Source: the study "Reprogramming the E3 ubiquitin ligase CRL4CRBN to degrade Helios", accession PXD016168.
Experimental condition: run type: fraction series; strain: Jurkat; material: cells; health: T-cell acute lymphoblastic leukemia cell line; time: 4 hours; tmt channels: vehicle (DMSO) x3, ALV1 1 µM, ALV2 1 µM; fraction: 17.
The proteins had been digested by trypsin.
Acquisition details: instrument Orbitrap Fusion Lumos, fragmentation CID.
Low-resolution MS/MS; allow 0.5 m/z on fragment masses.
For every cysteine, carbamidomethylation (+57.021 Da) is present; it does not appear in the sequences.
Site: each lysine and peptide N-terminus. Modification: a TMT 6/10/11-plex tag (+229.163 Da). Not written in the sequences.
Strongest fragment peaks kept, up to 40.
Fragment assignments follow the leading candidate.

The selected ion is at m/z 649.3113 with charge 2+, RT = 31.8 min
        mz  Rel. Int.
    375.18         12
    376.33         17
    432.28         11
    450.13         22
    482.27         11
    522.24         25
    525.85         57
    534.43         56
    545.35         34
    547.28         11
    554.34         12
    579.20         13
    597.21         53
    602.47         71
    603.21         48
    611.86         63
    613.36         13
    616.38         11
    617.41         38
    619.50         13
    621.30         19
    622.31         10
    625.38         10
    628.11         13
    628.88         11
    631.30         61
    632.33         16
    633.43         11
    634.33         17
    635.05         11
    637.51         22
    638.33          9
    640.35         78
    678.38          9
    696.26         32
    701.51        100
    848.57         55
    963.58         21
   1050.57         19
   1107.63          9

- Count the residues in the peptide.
  It contains 11 residues.

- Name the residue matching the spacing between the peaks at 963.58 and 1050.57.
  Here the gap is 86.99, a match for serine (S) with its residue mass of 87.03.

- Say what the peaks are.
  450.13 [y(5)], 597.21 [y(6)], 696.26 [y(7)], 432.28 [b(2)], 602.47 [b(4)], 701.51 [b(5)], 848.57 [b(6)], 963.58 [b(7)], 1050.57 [b(8)], 1107.63 [b(9)], 579.20 [y(6)-H2O], 640.35 [prec-H2O++]

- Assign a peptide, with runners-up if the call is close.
  TTGIVM(+15.99)DSGDG (secure)

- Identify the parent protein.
  Actin, cytoplasmic 2 (ACTG1, P63261), residues 148 to 158; it is shared, with other genes numbering 7.